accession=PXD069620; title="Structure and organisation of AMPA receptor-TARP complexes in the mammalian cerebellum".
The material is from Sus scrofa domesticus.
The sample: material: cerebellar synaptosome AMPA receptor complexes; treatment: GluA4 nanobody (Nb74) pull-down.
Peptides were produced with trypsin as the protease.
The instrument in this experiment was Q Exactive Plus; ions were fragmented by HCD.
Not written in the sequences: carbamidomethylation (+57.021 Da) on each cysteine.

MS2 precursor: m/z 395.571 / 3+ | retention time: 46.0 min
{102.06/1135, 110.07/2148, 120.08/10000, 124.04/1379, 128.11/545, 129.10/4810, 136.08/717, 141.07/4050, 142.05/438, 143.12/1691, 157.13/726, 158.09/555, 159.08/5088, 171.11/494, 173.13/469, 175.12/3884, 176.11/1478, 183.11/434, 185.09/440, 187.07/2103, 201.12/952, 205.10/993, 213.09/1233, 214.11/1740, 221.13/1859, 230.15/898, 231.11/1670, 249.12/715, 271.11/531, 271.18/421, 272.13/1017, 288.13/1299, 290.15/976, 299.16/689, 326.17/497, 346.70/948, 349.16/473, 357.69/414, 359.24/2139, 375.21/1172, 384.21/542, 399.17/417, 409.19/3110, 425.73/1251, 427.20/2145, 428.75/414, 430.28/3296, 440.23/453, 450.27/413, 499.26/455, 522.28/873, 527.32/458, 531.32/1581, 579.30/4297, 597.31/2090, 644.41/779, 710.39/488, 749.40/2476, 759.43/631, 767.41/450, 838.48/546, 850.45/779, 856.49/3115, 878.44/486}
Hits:
#1 VTKPDLTAALR (99%)
Modifications: none
Formula: C52H93N15O16
Theoretical neutral mass: 1183.6925 Da
Explained intensity: 21%
Precursor neutral mass: 1183.691 Da
Cleavage: one end was not made by the enzyme
Order taken from the database: V1-T2, A9-L10
Peak identities: y1-NH3 158.09, a2 173.13, y1 175.12, b2-H2O 183.11, b2 201.12, y2-NH3 271.18, int PDL 326.17, y3 359.24, y8^2 428.75, y4 430.28, y5 531.32, y6 644.41, y7 759.43, y8-H2O 838.48, y8 856.49